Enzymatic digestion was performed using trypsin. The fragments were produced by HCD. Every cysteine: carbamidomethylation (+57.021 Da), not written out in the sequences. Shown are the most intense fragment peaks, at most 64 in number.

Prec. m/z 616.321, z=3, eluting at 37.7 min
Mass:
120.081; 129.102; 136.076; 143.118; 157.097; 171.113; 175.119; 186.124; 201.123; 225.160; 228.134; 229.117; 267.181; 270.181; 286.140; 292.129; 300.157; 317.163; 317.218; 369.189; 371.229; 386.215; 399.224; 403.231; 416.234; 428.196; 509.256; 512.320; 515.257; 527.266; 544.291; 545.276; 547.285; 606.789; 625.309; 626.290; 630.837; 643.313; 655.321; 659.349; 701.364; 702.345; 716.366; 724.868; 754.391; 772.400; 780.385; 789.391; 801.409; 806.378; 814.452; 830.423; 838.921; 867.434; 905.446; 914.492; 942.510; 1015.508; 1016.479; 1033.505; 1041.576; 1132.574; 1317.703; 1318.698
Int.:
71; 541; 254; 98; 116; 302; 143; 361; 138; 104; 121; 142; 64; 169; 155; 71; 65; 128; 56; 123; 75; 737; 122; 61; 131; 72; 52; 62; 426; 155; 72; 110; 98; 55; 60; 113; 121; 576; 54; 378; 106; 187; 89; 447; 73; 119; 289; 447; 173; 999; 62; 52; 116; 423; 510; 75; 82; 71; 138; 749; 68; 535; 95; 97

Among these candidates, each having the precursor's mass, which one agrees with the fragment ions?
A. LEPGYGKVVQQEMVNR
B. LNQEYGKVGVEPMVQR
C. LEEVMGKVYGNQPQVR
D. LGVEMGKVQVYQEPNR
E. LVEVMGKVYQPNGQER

Candidate D.

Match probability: 0.99
Labelled peaks: 175.119 [y1] | 386.215 [y3] | 515.257 [y4] | 643.313 [y5] | 806.378 [y6] | 905.446 [y7] | 1033.505 [y8] | 1132.574 [y9] | 630.837 [y10++] | 659.349 [y11++] | 724.868 [y12++] | 789.391 [y13++] | 838.921 [y14++] | 867.434 [y15++] | 171.113 [b2] | 270.181 [b3] | 399.224 [b4] | 814.452 [b8] | 942.510 [b9] | 1041.576 [b10] | 369.189 [y3-NH3] | 625.309 [y5-H2O] | 626.290 [y5-NH3] | 1016.479 [y8-NH3] | 780.385 [y13-H2O++] | 143.118 [a2] | 371.229 [a4] | 129.102 [internal-GV-CO] | 157.097 [internal-GV] | 186.124 [internal-GK] | 201.123 [internal-VE-CO] | 228.134 [internal-VQ] | 229.117 [internal-VE] | 286.140 [internal-GVE] | 292.129 [internal-YQ] | 317.163 [internal-MGK] | 416.234 [internal-MGKV] | 136.076 [Y immonium]